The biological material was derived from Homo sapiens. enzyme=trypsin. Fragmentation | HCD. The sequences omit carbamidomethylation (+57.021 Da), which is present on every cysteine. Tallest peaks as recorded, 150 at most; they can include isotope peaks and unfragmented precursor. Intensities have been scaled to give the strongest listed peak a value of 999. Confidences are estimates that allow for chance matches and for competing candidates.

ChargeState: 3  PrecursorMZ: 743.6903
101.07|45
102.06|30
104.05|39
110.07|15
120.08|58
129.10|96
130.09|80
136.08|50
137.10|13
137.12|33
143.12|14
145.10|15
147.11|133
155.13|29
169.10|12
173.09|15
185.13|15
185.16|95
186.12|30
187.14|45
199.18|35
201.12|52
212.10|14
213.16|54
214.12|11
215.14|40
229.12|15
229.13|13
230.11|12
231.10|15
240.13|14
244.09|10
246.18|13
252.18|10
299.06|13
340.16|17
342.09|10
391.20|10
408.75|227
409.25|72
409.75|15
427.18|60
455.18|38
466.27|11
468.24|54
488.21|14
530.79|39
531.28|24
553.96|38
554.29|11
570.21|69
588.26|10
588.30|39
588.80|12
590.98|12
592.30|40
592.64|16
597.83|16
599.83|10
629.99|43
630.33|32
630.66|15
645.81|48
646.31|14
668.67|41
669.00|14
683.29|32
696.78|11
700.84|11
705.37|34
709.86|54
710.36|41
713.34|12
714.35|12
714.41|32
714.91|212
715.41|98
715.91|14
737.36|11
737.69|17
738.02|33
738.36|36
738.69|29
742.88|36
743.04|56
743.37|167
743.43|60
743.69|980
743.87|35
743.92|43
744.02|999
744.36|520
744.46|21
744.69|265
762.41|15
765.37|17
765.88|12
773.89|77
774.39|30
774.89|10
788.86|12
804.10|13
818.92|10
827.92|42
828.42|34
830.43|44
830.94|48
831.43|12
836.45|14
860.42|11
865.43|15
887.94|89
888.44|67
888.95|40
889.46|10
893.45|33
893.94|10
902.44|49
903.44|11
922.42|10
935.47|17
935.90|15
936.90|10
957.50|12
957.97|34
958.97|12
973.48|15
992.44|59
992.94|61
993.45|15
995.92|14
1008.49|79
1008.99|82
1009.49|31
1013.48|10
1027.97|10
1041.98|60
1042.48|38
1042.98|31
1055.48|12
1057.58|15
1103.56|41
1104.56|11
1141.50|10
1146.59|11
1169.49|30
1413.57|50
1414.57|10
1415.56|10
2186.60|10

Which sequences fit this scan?
[-17.0265]-QDDIDLQKDDEDTREALVK [very strong, 99%]

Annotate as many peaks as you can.
147.11 y1 +K
246.18 y2 +V
408.75 y7(2+)
466.27 y8(2+) +D
530.79 y9(2+) +E
588.30 y10(2+) +D
645.81 y11(2+) +D
709.86 y12(2+) +K
773.89 y13(2+) +Q
830.43 y14(2+) +L
887.94 y15(2+) +D
629.99 y16(3+) +I
342.09 b3 +[-17.0265]-QDD
455.18 b4 +I
570.21 b5 +D
683.29 b6 +L
1169.49 b10
1413.57 b12 +ED
935.90 b16(2+)
992.44 b17(2+) +L
1041.98 b18(2+) +V
129.10 y1-H2O
130.09 y1-NH3
765.37 y13-NH3(2+)
935.47 y16-H2O(2+)
922.42 b8-NH3
427.18 a4
1141.50 a10
737.69 p-H2O(3+)
738.02 p-NH3(3+)
743.69 p(3+)
101.07 Imm-Q
102.06 Imm-E
409.25 y7(2+) M+1
409.75 y7(2+) M+2
531.28 y9(2+) M+1
588.80 y10(2+) M+1
630.33 y16(3+) M+1
630.66 y16(3+) M+2
646.31 y11(2+) M+1
710.36 y12(2+) M+1
738.36 p-NH3(3+) M+1
738.69 p-NH3(3+) M+2
744.02 p(3+) M+1
744.36 p(3+) M+2
744.69 p(3+) M+3
765.88 y13-NH3(2+) M+1
774.39 y13(2+) M+1
774.89 y13(2+) M+2
830.94 y14(2+) M+1
831.43 y14(2+) M+2
888.44 y15(2+) M+1
888.95 y15(2+) M+2
992.94 b17(2+) M+1
993.45 b17(2+) M+2
1042.48 b18(2+) M+1
1042.98 b18(2+) M+2
1414.57 b12 M+1